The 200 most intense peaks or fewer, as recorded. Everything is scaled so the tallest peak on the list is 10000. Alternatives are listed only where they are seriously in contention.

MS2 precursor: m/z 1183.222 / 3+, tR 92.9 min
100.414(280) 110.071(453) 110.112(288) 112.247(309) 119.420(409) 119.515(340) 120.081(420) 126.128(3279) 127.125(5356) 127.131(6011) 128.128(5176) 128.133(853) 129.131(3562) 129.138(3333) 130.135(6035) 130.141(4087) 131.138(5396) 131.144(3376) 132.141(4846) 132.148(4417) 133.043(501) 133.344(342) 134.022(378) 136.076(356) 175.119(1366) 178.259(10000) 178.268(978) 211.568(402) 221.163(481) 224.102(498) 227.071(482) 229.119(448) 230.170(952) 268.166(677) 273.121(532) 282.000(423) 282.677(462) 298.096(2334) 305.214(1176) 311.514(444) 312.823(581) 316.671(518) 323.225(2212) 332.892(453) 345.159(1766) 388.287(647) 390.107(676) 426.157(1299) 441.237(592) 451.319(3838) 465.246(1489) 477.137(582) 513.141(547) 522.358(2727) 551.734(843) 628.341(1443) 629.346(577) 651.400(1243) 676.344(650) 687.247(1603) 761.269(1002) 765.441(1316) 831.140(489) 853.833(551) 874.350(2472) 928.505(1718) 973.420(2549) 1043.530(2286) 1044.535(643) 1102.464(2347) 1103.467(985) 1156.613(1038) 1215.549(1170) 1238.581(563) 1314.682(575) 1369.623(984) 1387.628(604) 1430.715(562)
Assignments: 451.32 y1; 522.36 y2; 651.40 y3; 765.44 y4; 928.51 y5; 1043.53 y6; 1156.61 y7; 1314.68 y9; 298.10 b2; 426.16 b3; 761.27 b6; 874.35 b7; 973.42 b8; 1102.46 b9; 551.73 b9²⁺; 1215.55 b10; 1387.63 b12; 1369.62 b12-H2O; 229.12 int. VE; 345.16 int. IC[Carbamidomethyl]A; 390.11 int. C[Carbamidomethyl]ND; 477.14 int. C[Carbamidomethyl]NDS; 110.07 H immonium; 133.04 C(cam) immonium; 136.08 Y immonium; 305.21 tag ion; 126.13 reporter; 127.13 reporter; 127.13 reporter; 128.13 reporter; 128.13 reporter; 129.13 reporter; 129.14 reporter; 130.14 reporter; 130.14 reporter; 131.14 reporter; 131.14 reporter; 132.14 reporter; 132.15 reporter; 1044.54 y6 M+1; 1103.47 b9 M+1
Top hit: C[Carbamidomethyl]HQYDGLVELATIC[Carbamidomethyl]ALC[Carbamidomethyl]NDSALDYNEAK[TMTpro], 99%
Modifications: carbamidomethylation on C1, carbamidomethylation on C14, carbamidomethylation on C17 and a TMTpro tag on K28
Calculated mass: 3546.6390 Da
Share of listed intensity explained: 73%
Source protein: Sarcoplasmic/endoplasmic reticulum calcium ATPase 2 (Atp2a2, O55143)
Residues: 404-431
Order not shown by the fragments: C1-H2, Y4-G6, A11-T12, I13-D19, S20-A21

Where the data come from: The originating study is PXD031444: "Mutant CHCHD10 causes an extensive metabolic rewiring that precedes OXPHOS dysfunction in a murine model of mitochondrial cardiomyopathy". The material is from Mus musculus. Sample conditions: material: heart. Protein digestion was performed with trypsin. The instrument in this experiment was Orbitrap Fusion Lumos; ions were fragmented by HCD.